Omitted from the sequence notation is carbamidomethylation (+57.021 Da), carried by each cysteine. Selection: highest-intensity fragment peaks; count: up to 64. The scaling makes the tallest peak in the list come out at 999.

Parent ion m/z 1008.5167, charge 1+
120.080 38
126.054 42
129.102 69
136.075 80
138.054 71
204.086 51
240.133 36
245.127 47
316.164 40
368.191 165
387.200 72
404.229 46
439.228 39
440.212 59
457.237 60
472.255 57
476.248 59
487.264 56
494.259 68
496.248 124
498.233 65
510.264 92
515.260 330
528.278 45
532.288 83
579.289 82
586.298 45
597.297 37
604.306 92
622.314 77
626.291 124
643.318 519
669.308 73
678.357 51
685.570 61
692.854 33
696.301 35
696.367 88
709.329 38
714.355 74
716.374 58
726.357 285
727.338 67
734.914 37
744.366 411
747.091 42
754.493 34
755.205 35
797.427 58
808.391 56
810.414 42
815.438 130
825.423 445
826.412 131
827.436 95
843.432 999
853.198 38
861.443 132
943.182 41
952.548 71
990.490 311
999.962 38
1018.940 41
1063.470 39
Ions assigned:
* 494.259 = y4
* 622.314 = y5
* 861.443 = y8
* 245.127 = b2
* 316.164 = b3
* 387.200 = b4
* 515.260 = b5
* 643.318 = b6
* 744.366 = b7
* 843.432 = b8
* 476.248 = y4-H2O
* 604.306 = y5-H2O
* 498.233 = b5-NH3
* 626.291 = b6-NH3
* 726.357 = b7-H2O
* 727.338 = b7-NH3
* 825.423 = b8-H2O
* 826.412 = b8-NH3
* 487.264 = a5
* 716.374 = a7
* 815.438 = a8
* 990.490 = p-H2O
* 240.133 = int PAA
* 368.191 = int PAAQ
* 457.237 = int QQTV
* 496.248 = int PAAQQ
* 597.297 = int PAAQQT
* 120.080 = F immonium
Best hit: FPAAQQTVF (prob. 99%)
Modified residues: none | Precursor mass error: +1.8 ppm | Bond coverage: 8 of 8 | From protein: Ataxin-2 (ATXN2, Q99700) | Position in protein: 1218-1226

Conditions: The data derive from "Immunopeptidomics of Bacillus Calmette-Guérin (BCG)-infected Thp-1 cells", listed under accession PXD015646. Keep in mind that nobody digested this sample with a protease before measuring it. Acquisition was done on Orbitrap Fusion Lumos.